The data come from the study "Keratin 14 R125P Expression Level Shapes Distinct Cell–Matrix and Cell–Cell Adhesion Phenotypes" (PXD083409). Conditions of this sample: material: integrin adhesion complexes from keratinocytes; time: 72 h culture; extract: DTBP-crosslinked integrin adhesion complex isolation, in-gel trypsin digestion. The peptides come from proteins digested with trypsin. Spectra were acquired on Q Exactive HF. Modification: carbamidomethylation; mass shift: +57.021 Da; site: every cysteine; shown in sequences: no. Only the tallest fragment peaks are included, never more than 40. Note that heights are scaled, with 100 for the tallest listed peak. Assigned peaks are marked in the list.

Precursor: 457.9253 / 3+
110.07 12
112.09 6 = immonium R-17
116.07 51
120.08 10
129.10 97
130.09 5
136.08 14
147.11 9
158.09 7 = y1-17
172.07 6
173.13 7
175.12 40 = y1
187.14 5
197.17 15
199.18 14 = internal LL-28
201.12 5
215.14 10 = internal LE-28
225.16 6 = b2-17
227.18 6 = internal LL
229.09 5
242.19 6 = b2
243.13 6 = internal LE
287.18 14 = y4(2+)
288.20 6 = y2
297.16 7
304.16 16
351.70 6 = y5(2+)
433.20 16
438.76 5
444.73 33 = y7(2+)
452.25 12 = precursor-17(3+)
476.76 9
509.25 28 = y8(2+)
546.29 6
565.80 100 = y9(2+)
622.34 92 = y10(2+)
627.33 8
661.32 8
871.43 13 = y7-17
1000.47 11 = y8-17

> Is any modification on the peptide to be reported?
No modification to report.

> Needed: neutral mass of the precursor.
1370.754 Da, obtained as 3 × (m/z − 1.00728).

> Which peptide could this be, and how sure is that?
* KLLEGEEERLR (0.99)

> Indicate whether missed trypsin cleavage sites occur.
Yes; the enzyme missed 2, after K1 and R9.

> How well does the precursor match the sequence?
That is an error of +1.7 ppm, since the calculated m/z is 457.9245.

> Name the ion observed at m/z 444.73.
The signal at m/z 444.73 corresponds to y7(2+), namely the last 7 residues (GEEERLR), charge 2+.